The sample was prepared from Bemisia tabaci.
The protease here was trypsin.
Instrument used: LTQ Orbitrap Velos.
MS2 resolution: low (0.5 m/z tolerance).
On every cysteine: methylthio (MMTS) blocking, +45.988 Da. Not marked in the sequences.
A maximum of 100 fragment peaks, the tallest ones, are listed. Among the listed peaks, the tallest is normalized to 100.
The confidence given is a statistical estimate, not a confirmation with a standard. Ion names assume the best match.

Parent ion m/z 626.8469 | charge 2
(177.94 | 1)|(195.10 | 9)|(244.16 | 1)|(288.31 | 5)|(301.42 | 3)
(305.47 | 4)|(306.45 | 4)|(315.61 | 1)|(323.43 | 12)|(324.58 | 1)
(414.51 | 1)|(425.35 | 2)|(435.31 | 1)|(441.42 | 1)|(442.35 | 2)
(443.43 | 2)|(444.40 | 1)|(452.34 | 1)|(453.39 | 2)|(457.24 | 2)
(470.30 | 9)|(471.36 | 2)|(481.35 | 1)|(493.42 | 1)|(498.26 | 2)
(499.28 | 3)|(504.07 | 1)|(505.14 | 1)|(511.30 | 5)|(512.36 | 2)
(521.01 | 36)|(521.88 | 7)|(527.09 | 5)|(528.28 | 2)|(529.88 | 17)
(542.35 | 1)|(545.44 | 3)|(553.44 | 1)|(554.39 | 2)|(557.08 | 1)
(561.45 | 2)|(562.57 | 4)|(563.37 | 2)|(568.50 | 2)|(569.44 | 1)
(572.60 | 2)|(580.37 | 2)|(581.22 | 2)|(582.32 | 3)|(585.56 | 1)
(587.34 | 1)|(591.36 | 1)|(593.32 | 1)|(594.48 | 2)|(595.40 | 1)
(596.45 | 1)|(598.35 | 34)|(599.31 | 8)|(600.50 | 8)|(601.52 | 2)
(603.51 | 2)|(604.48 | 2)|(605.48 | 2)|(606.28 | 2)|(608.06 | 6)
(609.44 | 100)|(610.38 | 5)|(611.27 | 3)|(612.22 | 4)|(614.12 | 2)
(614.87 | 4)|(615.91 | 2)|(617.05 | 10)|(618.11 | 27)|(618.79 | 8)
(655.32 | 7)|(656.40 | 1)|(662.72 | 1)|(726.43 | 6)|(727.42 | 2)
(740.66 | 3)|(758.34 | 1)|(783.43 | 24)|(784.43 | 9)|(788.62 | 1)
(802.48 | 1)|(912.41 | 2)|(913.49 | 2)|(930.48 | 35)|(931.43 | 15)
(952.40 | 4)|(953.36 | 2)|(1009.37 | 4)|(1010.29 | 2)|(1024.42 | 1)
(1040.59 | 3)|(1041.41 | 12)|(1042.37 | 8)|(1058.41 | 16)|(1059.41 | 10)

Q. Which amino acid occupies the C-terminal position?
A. K (lysine).

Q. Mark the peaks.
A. [(195.10, "b2"), (442.35, "a4"), (470.30, "b4"), (471.36, "b4 13C"), (499.28, "a5"), (521.01, "y10-H2O(2+)"), (527.09, "b5"), (528.28, "b5 13C"), (529.88, "y10(2+)"), (598.35, "y6"), (599.31, "y6 13C"), (618.11, "prec-H2O(2+)"), (655.32, "b6"), (656.40, "b6 13C"), (726.43, "y7"), (727.42, "y7 13C"), (783.43, "y8"), (784.43, "y8 13C"), (930.48, "y9"), (931.43, "y9 13C"), (952.40, "b9"), (953.36, "b9 13C"), (1009.37, "b10"), (1010.29, "b10 13C"), (1040.59, "y10-H2O"), (1058.41, "y10"), (1059.41, "y10 13C")]

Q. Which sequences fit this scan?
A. GHQFGKPSIGPK
Confidence in the match: very likely

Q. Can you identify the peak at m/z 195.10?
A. The identity of the m/z 195.10 peak is b2: the first 2 residues (GH), charge 1+.